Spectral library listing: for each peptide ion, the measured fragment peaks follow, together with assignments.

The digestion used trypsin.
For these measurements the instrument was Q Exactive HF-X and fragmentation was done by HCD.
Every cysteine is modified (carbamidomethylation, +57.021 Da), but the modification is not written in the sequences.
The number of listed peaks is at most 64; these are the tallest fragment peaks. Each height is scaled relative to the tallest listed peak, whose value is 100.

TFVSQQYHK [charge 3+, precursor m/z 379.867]
101.07: 11 = Imm-Q
102.06: 42
110.07: 13 = Imm-H
120.08: 100 = Imm-F
129.10: 47 = y(1)-H2O
130.09: 6 = y(1)-NH3
136.08: 13 = Imm-Y
143.12: 89
143.60: 5
147.11: 10 = y(1)
153.10: 10
159.12: 6
169.10: 10
171.12: 39
175.12: 37
176.11: 6
181.10: 5
187.11: 6
207.63: 32
216.63: 9
219.15: 21
221.13: 64 = a(2)
224.11: 5
226.12: 7
231.12: 6 = b(2)-H2O
240.64: 6
249.13: 15 = b(2)
272.15: 11
277.12: 5
282.18: 8
284.18: 9 = y(2)
299.21: 6
300.16: 9
303.22: 40
309.16: 19
354.69: 21
367.54: 7
367.87: 11
368.20: 6
373.54: 55
373.87: 67
395.70: 17 = y(6)++
410.20: 18
410.71: 16
411.23: 23
414.25: 7
419.21: 11
428.26: 14
432.26: 46
445.24: 14 = y(7)++
447.24: 7 = y(3)
475.76: 8
495.76: 5
504.27: 38
504.77: 41
543.30: 12
558.30: 10
561.31: 35
575.32: 12
686.34: 5
708.38: 34
790.40: 28 = y(6)
819.41: 11
837.42: 35
Reliability: high

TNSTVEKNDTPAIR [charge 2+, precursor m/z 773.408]
118.47: 12
129.07: 14
129.10: 14
166.30: 13
171.08: 15
175.12: 39 = y(1)
216.10: 51 = b(2)
217.90: 41
285.12: 16 = b(3)-H2O
300.95: 47
303.14: 21 = b(3)
334.77: 14
386.17: 34 = b(4)-H2O
404.18: 17 = b(4)
418.64: 22
418.69: 23
456.30: 60 = y(4)
467.24: 21
485.24: 26 = b(5)-H2O
503.26: 20 = b(5)
557.35: 100 = y(5)
622.34: 22 = y(11)++
665.87: 38 = y(12)++
666.36: 22
672.37: 14 = y(6)
710.39: 40
722.90: 22 = y(13)++
728.87: 15
751.40: 25
755.37: 18
764.40: 57 = precursor-H2O++
764.76: 15
764.89: 65 = precursor-NH3++
786.42: 86 = y(7)
914.52: 80 = y(8)
989.47: 40 = b(9)
1043.56: 93 = y(9)
1044.58: 36
1142.64: 38 = y(10)
1311.11: 16
1356.62: 16
1511.78: 19
Reliability: high